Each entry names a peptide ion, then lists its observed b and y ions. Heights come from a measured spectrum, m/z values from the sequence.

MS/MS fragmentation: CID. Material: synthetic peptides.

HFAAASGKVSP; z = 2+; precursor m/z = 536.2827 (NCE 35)
203.10	180	y(2)
285.13	190	b(2)
356.17	40	b(3)
427.21	70	b(4)
430.27	20	y(4)
435.24	190	b(9)++
467.75	30	y(10)++
478.75	999	b(10)++
487.29	110	y(5)
498.25	100	b(5)
574.32	30	y(6)
585.28	50	b(6)
642.30	30	b(7)
645.36	40	y(7)
716.39	60	y(8)
770.39	90	b(8)
787.43	250	y(9)
869.46	450	b(9)
934.50	50	y(10)
956.49	400	b(10)

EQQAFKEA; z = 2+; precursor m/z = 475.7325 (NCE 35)
219.10	50	y(2)
258.11	90	b(2)
347.19	999	y(3)
366.69	10	b(6)++
386.17	30	b(3)
411.21	90	y(7)++
431.21	390	b(7)++
457.20	190	b(4)
494.26	310	y(4)
565.30	150	y(5)
604.27	70	b(5)
693.36	100	y(6)
732.37	50	b(6)
821.42	20	y(7)
861.41	20	b(7)

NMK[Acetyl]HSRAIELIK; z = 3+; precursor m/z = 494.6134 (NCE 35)
147.11	30	y(1)
246.09	50	b(2)
260.20	30	y(2)
277.13	10	b(4)++
320.65	20	b(5)++
373.28	70	y(3)
398.70	90	b(6)++
416.20	90	b(3)
421.78	60	y(7)++
434.22	30	b(7)++
465.29	160	y(8)++
490.76	20	b(8)++
502.32	10	y(4)
533.82	310	y(9)++
553.26	30	b(4)
555.28	210	b(9)++
611.82	310	b(10)++
615.41	40	y(5)
618.87	999	y(10)++
640.29	20	b(5)
668.36	100	b(11)++
684.40	150	y(11)++
686.44	40	y(6)
842.55	10	y(7)

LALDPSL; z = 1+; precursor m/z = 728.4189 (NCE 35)
219.13	30	y(2)
298.21	60	b(3)
316.19	999	y(3)
413.24	300	b(4)
431.21	270	y(4)
510.29	80	b(5)
544.30	120	y(5)
597.32	210	b(6)
615.33	50	y(6)

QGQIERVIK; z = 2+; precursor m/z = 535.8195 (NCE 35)
260.20	174	y(2)
314.15	87	b(3)
359.27	87	y(3)
406.22	304	b(7)++
427.23	999	b(4)
443.28	174	y(7)++
462.77	608	b(8)++
471.79	130	y(8)++
515.37	391	y(4)
556.27	43	b(5)
644.41	261	y(5)
712.37	43	b(6)
757.49	261	y(6)
811.44	348	b(7)
885.55	87	y(7)
924.53	652	b(8)
942.57	130	y(8)

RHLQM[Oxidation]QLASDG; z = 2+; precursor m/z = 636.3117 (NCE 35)
191.07	10	y(2)
278.10	60	y(3)
294.17	40	b(2)
349.14	60	y(4)
405.71	110	b(6)++
407.25	70	b(3)
462.22	320	y(5)
497.77	859	b(8)++
535.31	120	b(4)
541.28	539	b(9)++
558.26	50	y(10)++
590.28	200	y(6)
598.80	999	b(10)++
682.35	50	b(5)
737.31	40	y(7)
810.40	100	b(6)
865.37	50	y(8)
923.49	290	b(7)
978.46	40	y(9)
994.53	240	b(8)
1081.56	20	b(9)

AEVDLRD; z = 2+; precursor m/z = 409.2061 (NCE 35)
134.04	20	y(1)
201.09	529	b(2)
290.15	40	y(2)
300.16	140	b(3)
309.17	60	y(5)++
342.69	110	b(6)++
373.69	30	y(6)++
403.23	220	y(3)
415.18	10	b(4)
518.26	370	y(4)
528.27	30	b(5)
617.33	999	y(5)
684.37	60	b(6)

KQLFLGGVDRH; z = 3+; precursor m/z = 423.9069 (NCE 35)
156.08	303	y(1)
156.59	61	y(2)++
214.11	91	y(3)++
263.64	212	y(4)++
292.15	545	y(5)++
312.18	242	y(2)
320.66	999	y(6)++
344.21	61	b(6)++
370.24	61	b(3)
372.72	91	b(7)++
377.20	272	y(7)++
427.20	61	y(3)
450.74	151	y(8)++
507.28	394	y(9)++
517.31	484	b(4)
526.27	151	y(4)
557.82	272	b(10)++
571.31	484	y(10)++
583.29	272	y(5)
630.40	212	b(5)
640.32	605	y(6)
687.42	91	b(6)
744.44	242	b(7)
753.40	61	y(7)

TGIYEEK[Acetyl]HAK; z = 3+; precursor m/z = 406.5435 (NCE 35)
147.11	20	y(1)
159.08	90	b(2)
218.15	20	y(2)
263.16	30	y(4)++
272.16	70	b(3)
327.68	40	y(5)++
355.21	20	y(3)
392.20	70	y(6)++
435.22	10	b(4)
473.74	999	y(7)++
525.31	20	y(4)
530.28	919	y(8)++
536.26	10	b(9)++
558.79	789	y(9)++
564.27	20	b(5)
654.36	40	y(5)
783.40	20	y(6)

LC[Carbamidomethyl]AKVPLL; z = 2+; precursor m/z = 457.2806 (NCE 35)
132.10	50	y(1)
245.19	60	y(2)
274.12	400	b(2)
335.19	110	b(6)++
342.24	330	y(3)
345.16	60	b(3)
391.73	689	b(7)++
400.74	280	y(7)++
441.31	30	y(4)
473.25	50	b(4)
569.40	110	y(5)
572.32	260	b(5)
640.44	999	y(6)
669.38	60	b(6)
782.46	420	b(7)
800.47	80	y(7)

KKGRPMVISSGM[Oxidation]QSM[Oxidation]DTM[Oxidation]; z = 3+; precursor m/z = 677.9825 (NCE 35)
267.10	110	y(2)
349.71	20	b(6)++
382.13	30	y(3)
399.24	80	b(7)++
455.79	270	b(8)++
470.32	30	b(4)
499.30	70	b(9)++
529.16	50	y(4)
542.82	80	b(10)++
571.33	80	b(11)++
616.20	90	y(5)
644.85	390	b(12)++
708.88	360	b(13)++
744.25	60	y(6)
752.39	170	b(14)++
797.48	40	b(7)
825.91	360	b(15)++
859.86	10	y(15)++
883.42	909	b(16)++
888.38	50	y(16)++
891.29	20	y(7)
910.57	30	b(8)
933.95	999	b(17)++
948.31	30	y(8)
952.42	80	y(17)++
997.60	10	b(9)
1035.34	20	y(9)
1122.37	80	y(10)
1235.46	30	y(11)

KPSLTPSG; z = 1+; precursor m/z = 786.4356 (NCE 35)
226.15	30	b(2)
260.12	200	y(3)
313.19	10	b(3)
361.17	30	y(4)
426.27	100	b(4)
474.26	50	y(5)
527.32	999	b(5)
561.29	80	y(6)
624.37	50	b(6)
658.34	90	y(7)
711.40	50	b(7)

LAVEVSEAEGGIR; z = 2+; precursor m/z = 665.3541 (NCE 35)
284.20	60	b(3)
288.20	30	y(2)
345.22	70	y(3)
402.25	340	y(4)
413.24	190	b(4)
512.31	310	b(5)
523.76	10	y(10)++
531.29	270	y(5)
573.29	260	y(11)++
599.34	90	b(6)
602.33	320	y(6)
608.81	20	y(12)++
728.38	100	b(7)
731.37	240	y(7)
799.42	150	b(8)
818.40	999	y(8)
917.47	390	y(9)
928.46	200	b(9)
985.48	70	b(10)
1042.51	40	b(11)
1046.51	280	y(10)
1145.58	100	y(11)
1155.59	120	b(12)